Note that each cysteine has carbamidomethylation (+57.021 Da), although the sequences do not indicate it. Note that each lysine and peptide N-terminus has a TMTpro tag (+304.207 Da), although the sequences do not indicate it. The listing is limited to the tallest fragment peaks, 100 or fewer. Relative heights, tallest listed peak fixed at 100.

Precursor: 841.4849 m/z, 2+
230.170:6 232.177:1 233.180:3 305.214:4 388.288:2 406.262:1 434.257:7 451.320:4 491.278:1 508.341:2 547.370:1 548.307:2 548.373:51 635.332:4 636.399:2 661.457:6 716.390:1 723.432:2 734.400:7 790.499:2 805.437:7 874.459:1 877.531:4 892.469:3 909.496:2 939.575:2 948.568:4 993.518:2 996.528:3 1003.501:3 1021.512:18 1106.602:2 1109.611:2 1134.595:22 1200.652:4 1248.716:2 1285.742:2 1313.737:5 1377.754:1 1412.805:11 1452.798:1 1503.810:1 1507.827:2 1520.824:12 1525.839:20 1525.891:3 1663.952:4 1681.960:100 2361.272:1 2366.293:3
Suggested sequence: EGGSVASEIPK (confidence 0.99)
Mods: only the fixed ones
Theoretical neutral mass: 1680.9543 Da
Precursor mass error: +0.5 ppm
Backbone bonds with an ion: 9 of 10
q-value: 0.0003
Source protein: Microtubule-associated protein (MAP4, A0A9F5IVT9)
Protein positions: 1106-1116
Protein's organism: Python bivittatus
Annotation:
305.214: whole tag
406.262: a(1)
434.257: b(1)
451.320: y(1)
491.278: b(2)
548.373: y(2)
635.332: b(4)
661.457: y(3)
716.390: b(5)-H2O
734.400: b(5)
790.499: y(4)
805.437: b(6)
874.459: b(7)-H2O
877.531: y(5)
892.469: b(7)
948.568: y(6)
993.518: a(8)
1003.501: b(8)-H2O
1021.512: b(8)
1106.602: a(9)
1134.595: b(9)
1248.716: y(10)
1681.960: p

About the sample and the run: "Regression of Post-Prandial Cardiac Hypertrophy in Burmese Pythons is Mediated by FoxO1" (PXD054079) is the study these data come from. The sample material stems from Python bivittatus. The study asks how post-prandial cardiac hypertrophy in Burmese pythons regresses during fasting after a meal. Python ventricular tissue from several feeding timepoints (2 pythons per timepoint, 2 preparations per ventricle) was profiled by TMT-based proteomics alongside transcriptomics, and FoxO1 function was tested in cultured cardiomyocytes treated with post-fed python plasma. The sample: material: heart ventricle tissue; mixed: pooled feeding timepoints (TMT multiplex). Proteins were digested with trypsin. Instrument used: Q Exactive HF-X. Peaks come from MaxQuant's processed lists, in which most multiply charged fragments are given as 1+.